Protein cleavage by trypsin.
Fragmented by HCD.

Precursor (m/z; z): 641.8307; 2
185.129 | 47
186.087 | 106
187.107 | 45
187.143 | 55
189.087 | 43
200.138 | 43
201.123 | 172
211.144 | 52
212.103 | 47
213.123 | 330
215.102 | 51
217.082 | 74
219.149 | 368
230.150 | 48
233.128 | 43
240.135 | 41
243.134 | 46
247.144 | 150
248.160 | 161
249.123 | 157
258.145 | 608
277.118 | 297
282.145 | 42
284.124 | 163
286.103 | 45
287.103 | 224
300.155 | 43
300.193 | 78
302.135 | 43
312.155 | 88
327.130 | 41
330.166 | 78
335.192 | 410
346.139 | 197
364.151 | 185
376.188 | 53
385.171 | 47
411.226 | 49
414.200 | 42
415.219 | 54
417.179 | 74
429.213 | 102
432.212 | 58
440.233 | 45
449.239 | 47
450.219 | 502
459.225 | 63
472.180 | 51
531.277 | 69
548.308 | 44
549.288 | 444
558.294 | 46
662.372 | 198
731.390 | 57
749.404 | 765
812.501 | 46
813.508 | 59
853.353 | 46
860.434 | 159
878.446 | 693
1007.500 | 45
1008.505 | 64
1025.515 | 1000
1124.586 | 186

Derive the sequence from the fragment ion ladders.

Given a precursor m/z of 641.8307 and a charge of 2+, the neutral mass equals 1281.647 Da.

y ladder, read from the C-terminal end, beginning with water plus a proton (19.018):
y2 248.160: +229.142 = a gap consistent with K + T
y3 335.192: +87.032 = S
y4 450.219: +115.027 = D
y5 549.288: +99.069 = V
y6 662.372: +113.084 = L/I
y7 749.404: +87.032 = S
y8 878.446: +129.042 = E
y9 1025.515: +147.069 = F
y10 1124.586: +99.071 = V
How far from the last y ion to MH+? 158.07 = a gap consistent with A + S, or G + T

That gives (158.07 Da)VFESLVDS(229.142 Da); these steps do not settle the rest. Mass does not tell L from I, so L stands for either.

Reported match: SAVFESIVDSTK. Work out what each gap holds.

SA weighs 158.069, for the gap of 158.07.
TK weighs 229.143, for the gap of 229.142.
Total: 1281.645 Da calculated, 1281.647 Da from the precursor.

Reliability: firm
Explained peaks: 187.107: internal-VD-CO, 189.087: internal-ST, 201.123: internal-SI, 215.102: internal-VD, 217.082: internal-ES, 219.149: internal-VF-CO, 230.150: a3+, 240.135: b3-H2O+, 247.144: internal-VF, 248.160: y2+, 249.123: internal-FE-CO, 258.145: b3+, 277.118: internal-FE, 284.124: internal-VDS-H2O, 300.193: internal-SIV, 302.135: internal-VDS, 312.155: internal-ESI-H2O, 330.166: internal-ESI, 335.192: y3+, 346.139: internal-FES-H2O, 364.151: internal-FES, 376.188: internal-VFE, 415.219: internal-SIVD, 432.212: y4-H2O+, 450.219: y4+, 531.277: y5-H2O+, 549.288: y5+, 662.372: y6+, 731.390: y7-H2O+, 749.404: y7+, 860.434: y8-H2O+, 878.446: y8+, 1007.500: y9-H2O+, 1025.515: y9+, 1124.586: y10+